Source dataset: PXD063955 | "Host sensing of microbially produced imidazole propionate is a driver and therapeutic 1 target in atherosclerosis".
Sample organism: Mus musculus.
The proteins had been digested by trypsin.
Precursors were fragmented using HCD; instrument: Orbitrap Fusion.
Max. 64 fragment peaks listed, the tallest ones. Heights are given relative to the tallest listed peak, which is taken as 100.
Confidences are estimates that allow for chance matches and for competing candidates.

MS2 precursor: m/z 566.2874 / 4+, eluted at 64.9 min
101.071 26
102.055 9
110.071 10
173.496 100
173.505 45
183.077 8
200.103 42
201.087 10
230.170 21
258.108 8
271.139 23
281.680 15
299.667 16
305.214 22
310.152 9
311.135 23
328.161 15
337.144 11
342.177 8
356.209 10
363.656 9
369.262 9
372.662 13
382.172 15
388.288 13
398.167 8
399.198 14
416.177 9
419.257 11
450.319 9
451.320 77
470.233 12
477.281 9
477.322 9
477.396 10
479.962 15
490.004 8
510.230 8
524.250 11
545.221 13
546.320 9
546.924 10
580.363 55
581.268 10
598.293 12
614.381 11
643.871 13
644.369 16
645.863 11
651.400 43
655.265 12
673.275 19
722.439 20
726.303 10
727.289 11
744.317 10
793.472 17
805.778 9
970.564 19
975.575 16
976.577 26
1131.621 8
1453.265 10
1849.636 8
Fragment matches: 451.320 -> y1, 580.363 -> y2, 651.400 -> y3, 101.071 -> a1, 271.139 -> internal-AQA, 305.214 -> cleaved tag, 722.439 -> y4, 673.275 -> b6, 793.472 -> y5, 328.161 -> internal-QAQ, 281.680 -> y2-18^2, 399.198 -> internal-QAQA, 545.221 -> b5, 655.265 -> b6-18, 727.289 -> b7-17, 726.303 -> b7-18, 744.317 -> b7, 416.177 -> b4, 102.055 -> immonium E, 398.167 -> b4-18, 342.177 -> internal-AQAA
First choice: QSAEEQAQAQAQAQAAAEK[TMTpro]
Confidence: 0.98
Other candidates: none in contention
Calculated mass: 2261.1209 Da | Cleavages seen: 9 of 18 | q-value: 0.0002 | Precursor neutral mass: 2261.120 Da